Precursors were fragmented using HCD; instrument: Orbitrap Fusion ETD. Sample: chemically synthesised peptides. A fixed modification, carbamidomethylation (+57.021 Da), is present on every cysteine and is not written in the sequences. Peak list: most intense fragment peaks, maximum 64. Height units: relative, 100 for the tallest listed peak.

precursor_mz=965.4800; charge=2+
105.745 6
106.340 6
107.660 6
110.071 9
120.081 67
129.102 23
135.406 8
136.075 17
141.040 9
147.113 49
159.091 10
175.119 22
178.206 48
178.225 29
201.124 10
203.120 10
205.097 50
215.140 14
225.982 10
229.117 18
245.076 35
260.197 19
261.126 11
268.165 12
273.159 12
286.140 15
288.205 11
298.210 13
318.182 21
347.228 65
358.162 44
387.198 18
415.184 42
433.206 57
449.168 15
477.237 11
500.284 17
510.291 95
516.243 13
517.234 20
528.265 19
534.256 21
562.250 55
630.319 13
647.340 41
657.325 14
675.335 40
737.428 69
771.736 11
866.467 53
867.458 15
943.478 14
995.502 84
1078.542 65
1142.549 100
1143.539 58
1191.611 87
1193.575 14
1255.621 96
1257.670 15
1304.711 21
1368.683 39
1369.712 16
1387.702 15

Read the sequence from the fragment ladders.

The precursor's neutral mass is 1928.945 Da, given m/z 965.4800 and charge 2+.

The y series goes from the C-terminus, and its starting value is water plus a proton (19.018):
y1 147.113: +128.095 = K
y2 260.197: +113.084 = L/I
y3 347.228: +87.031 = S
y4 510.291: +163.063 = Y
y 737.428: +227.137 = a gap consistent with A + R, or L/I + N, or Q + V
y 866.467: +129.039 = E
y 995.502: +129.035 = E
y 1142.549: +147.047 = M(+15.99)
y 1255.621: +113.072 = L/I
MH+ exceeds the last y ion by 674.33, corresponding to a gap of unknown composition

From a start of one proton (1.007), the b ions read from the N-terminal end:
b2 205.097: +204.090 = a gap consistent with F + G
b3 318.182: +113.085 = L/I
b4 433.206: +115.024 = D
b5 562.250: +129.044 = E
b6 675.335: +113.085 = L/I

What the steps support is [204.090 Da]LDELLM[Oxidation]EE[227.137 Da]YSLK; they leave the rest open. L is written for L/I.

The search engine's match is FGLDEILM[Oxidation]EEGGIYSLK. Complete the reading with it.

FG accounts for the 204.090 gap (calc. 204.090).
GGI accounts for the 227.137 gap (calc. 227.127).
Peptide mass: 1928.944 Da (calculated).

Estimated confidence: 0.99
Identified fragments:
147.113 y1
260.197 y2
347.228 y3
510.291 y4
737.428 y7
866.467 y8
995.502 y9
1142.549 y10
1255.621 y11
205.097 b2
318.182 b3
433.206 b4
562.250 b5
675.335 b6
129.102 y1-H2O
1078.542 y10-CH4SO
1191.611 y11-CH4SO
1304.711 y12-CH4SO
657.325 b6-H2O
534.256 a5
647.340 a6
201.124 internal SL
229.117 internal LD
245.076 internal DE
261.126 internal LM[Oxidation]
286.140 internal GLD
358.162 internal LDE
415.184 internal GLDE
120.081 immonium F
136.075 immonium Y
867.458 y8 iso1
1143.539 y10 iso1